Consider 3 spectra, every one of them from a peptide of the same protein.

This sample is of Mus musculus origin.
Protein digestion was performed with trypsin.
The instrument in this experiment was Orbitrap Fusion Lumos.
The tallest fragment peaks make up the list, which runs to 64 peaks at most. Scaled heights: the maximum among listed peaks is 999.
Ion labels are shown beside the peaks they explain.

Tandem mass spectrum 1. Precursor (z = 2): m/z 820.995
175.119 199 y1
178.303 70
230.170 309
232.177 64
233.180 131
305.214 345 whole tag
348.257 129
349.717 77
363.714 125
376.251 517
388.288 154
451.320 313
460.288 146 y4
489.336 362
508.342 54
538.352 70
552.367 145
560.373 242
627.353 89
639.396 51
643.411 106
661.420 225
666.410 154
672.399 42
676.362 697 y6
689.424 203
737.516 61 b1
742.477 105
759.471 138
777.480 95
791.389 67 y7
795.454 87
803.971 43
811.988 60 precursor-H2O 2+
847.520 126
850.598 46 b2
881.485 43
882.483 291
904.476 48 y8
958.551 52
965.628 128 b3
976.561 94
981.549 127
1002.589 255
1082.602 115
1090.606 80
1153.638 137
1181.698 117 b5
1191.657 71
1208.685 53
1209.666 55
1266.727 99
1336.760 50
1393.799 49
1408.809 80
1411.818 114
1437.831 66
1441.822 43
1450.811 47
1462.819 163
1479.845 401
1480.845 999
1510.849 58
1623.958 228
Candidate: (+304.21)-K(+304.21)LDSELTAR
ID confidence: secure

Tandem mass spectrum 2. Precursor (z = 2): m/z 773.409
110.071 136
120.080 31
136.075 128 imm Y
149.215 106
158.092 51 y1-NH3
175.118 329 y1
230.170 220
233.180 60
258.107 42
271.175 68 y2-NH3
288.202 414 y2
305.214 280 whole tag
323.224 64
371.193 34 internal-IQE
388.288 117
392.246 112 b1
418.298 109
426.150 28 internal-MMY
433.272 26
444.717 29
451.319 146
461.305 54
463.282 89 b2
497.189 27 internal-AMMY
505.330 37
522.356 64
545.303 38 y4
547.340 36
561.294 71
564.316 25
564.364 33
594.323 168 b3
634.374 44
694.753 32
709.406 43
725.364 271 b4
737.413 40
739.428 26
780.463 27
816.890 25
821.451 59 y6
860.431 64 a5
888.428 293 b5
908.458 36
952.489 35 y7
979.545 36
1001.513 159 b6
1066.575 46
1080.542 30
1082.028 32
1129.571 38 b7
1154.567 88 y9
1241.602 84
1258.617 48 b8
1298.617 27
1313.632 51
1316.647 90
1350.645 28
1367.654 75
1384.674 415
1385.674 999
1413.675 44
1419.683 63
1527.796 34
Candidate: (+304.21)-SAMMYIQELR
ID confidence: secure

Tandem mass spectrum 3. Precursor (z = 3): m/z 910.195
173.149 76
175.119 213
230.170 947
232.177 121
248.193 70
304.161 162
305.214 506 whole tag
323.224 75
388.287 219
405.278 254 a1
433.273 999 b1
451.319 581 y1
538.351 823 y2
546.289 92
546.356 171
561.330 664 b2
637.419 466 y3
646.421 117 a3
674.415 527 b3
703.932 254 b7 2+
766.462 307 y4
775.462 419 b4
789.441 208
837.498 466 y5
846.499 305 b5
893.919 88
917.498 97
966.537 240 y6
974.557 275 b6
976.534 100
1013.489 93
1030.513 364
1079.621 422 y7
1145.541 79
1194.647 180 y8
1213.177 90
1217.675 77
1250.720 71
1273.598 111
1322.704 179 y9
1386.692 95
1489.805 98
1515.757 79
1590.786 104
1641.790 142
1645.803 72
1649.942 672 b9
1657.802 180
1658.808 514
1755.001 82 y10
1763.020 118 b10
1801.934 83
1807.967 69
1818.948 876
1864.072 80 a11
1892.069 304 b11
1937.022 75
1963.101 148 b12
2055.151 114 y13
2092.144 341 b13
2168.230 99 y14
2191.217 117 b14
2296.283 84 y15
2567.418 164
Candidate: (+304.21)-QQITAQK(+304.21)QDLEAEVSK(+304.21)
ID confidence: secure

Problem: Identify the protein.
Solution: Protein diaphanous homolog 1 (Diaph1, O08808).

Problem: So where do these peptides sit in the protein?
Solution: SAMMYIQELR (135-144), KLDSELTAR (478-486), QQITAQKQDLEAEVSK (519-534).

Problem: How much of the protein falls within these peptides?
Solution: The protein has 1255 residues and they cover 35 of them (3%).